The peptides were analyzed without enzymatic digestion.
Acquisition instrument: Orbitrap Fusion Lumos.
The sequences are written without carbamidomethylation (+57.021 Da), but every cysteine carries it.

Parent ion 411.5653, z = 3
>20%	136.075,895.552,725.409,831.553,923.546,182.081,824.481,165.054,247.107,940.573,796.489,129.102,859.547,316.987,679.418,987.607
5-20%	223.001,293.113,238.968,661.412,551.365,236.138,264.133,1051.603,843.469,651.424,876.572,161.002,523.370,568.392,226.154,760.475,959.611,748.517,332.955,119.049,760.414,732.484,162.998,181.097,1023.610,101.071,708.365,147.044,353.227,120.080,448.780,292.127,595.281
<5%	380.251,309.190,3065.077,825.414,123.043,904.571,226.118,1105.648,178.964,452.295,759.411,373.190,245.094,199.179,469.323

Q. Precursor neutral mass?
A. 1231.674 Da, obtained as 3 × (m/z − 1.00728).

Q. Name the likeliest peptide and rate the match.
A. M[+15.9949]PKPVRVVQY (secure, 99%)

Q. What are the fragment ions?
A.
- 101.071: immonium Q
- 136.075: immonium Y
- 181.097: b2-CH4SO
- 182.081: y1
- 245.094: b2
- 292.127: y2-H2O
- 293.113: y2-NH3
- 309.190: b3-CH4SO
- 353.227: PVR internal
- 373.190: b3
- 452.295: PVRV internal
- 551.365: PVRVV internal
- 661.412: b6-CH4SO
- 679.418: PVRVVQ internal
- 725.409: b6
- 760.475: b7-CH4SO
- 796.489: a7
- 824.481: b7
- 843.469: y7-NH3
- 859.547: b8-CH4SO
- 895.552: a8
- 923.546: b8
- 987.607: b9-CH4SO
- 1023.610: a9
- 1051.603: b9

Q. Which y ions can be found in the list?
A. y1.

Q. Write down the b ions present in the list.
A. b2, b3, b6, b7, b8 and b9.

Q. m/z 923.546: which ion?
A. m/z 923.546 corresponds to b8, i.e. the first 8 residues (MPKPVRVV), charge 1+.

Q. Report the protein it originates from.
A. Actin-related protein 10 (ACTR10, Q9NZ32, Homo sapiens), residues 48 to 57.